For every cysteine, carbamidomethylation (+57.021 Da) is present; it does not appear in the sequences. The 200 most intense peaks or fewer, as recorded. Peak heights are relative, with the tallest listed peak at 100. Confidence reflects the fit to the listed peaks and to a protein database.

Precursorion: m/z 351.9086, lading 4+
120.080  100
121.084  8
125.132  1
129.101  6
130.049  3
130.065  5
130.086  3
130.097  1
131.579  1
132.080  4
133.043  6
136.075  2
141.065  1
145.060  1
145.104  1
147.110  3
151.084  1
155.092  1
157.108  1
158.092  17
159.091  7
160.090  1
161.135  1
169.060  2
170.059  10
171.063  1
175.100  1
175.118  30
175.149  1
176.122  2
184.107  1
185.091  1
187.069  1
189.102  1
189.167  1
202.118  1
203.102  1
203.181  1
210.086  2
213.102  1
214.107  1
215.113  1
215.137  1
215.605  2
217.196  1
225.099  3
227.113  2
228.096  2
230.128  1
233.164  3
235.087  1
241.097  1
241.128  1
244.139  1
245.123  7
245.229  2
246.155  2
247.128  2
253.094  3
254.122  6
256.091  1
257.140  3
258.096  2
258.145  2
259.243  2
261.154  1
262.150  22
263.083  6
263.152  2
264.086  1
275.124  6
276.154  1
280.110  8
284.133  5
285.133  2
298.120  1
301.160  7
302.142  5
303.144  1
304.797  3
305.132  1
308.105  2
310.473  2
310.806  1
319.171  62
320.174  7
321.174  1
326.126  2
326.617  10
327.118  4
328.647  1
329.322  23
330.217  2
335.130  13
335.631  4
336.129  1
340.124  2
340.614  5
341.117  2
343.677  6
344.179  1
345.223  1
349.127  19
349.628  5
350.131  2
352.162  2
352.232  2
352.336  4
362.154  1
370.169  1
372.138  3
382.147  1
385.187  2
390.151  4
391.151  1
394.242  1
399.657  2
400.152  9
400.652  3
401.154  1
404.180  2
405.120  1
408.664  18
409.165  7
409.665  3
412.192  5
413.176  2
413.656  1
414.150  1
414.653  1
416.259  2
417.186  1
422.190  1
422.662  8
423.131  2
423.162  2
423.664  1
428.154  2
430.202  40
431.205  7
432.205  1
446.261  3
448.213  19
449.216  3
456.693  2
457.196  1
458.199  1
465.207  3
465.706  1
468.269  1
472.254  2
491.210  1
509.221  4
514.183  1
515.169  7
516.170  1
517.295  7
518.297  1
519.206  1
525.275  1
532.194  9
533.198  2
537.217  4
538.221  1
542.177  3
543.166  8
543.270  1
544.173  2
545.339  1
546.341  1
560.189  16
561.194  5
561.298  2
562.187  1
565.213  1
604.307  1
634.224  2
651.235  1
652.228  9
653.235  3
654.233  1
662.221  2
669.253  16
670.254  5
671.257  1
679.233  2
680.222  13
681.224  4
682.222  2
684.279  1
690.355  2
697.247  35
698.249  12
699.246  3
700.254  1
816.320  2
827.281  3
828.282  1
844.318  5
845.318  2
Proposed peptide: CFDHHFLEGSR [0.99]
Error: +0.9 ppm
Cleavages seen: 9 of 10
Protein match: Coagulation factor XIII B chain (F13B, P05160)
Species: Homo sapiens
Fragment matches:
mz,ion
175.118,y1
262.150,y2
131.579,y2^2
319.171,y3
160.090,y3^2
448.213,y4
561.298,y5
308.105,b2
423.131,b3
560.189,b4
697.247,b5
349.127,b5^2
844.318,b6
422.662,b6^2
157.108,y1-H2O
158.092,y1-NH3
244.139,y2-H2O
245.123,y2-NH3
301.160,y3-H2O
302.142,y3-NH3
151.084,y3-H2O^2
430.202,y4-H2O
215.605,y4-H2O^2
690.355,y6-H2O
405.120,b3-H2O
542.177,b4-H2O
679.233,b5-H2O
340.124,b5-H2O^2
413.656,b6-H2O^2
133.043,a1
280.110,a2
532.194,a4
669.253,a5
816.320,a6
145.060,int GS
169.060,int EG-H2O
187.069,int EG
225.099,int DH-CO
247.128,int HH-CO
253.094,int DH
257.140,int HF-CO
275.124,int HH
285.133,int HF
390.151,int DHH
422.190,int HHF
537.217,int FDHH
120.080,imm(F)
121.084,imm(F) isotope
176.122,y1 isotope
263.152,y2 isotope
303.144,y3-NH3 isotope
320.174,y3 isotope
321.174,y3 2nd isotope
349.628,b5^2 isotope
350.131,b5^2 2nd isotope
391.151,int DHH isotope
423.162,b6^2 isotope
423.664,b6^2 2nd isotope
431.205,y4-H2O isotope
432.205,y4-H2O 2nd isotope
449.216,y4 isotope
533.198,a4 isotope
538.221,int FDHH isotope
561.194,b4 isotope
670.254,a5 isotope
671.257,a5 2nd isotope
698.249,b5 isotope
845.318,b6 isotope

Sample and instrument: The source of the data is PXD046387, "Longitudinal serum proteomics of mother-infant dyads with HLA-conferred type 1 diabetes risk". This sample is of Homo sapiens origin. Recorded for this sample: material: serum; clinical group: HLA-conferred type 1 diabetes risk; time: time of delivery. Digest: trypsin. Precursors were fragmented using HCD; instrument: Q Exactive HF.